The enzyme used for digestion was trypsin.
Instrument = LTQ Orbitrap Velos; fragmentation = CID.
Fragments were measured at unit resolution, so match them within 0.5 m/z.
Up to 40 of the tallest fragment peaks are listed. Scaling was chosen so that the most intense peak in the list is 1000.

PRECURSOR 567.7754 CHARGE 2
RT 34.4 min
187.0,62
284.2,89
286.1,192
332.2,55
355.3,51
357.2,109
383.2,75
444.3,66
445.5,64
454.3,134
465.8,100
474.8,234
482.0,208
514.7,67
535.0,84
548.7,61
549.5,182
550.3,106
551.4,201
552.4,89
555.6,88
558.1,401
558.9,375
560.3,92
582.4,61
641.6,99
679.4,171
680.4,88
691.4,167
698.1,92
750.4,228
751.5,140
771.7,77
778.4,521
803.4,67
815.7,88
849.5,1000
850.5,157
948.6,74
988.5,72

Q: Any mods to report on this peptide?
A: No, nothing to report.

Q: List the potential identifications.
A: DAVASMDLGQK, 0.99

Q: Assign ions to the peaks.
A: {"y_8": 849.5, "y_7": 778.4, "y_9^2+": 474.8, "b_3": 286.1, "y_6": 691.4, "y_8 M+1": 850.5, "b_4": 357.2, "y_9-H2O^2+": 465.8, "y_5": 560.3, "y_9": 948.6, "b_10": 988.5, "b_8": 803.4, "b_5": 444.3, "b_2": 187.0, "y_3": 332.2}

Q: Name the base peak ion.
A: m/z 849.5, ion y_8, the last 8 residues (ASMDLGQK), charge 1+.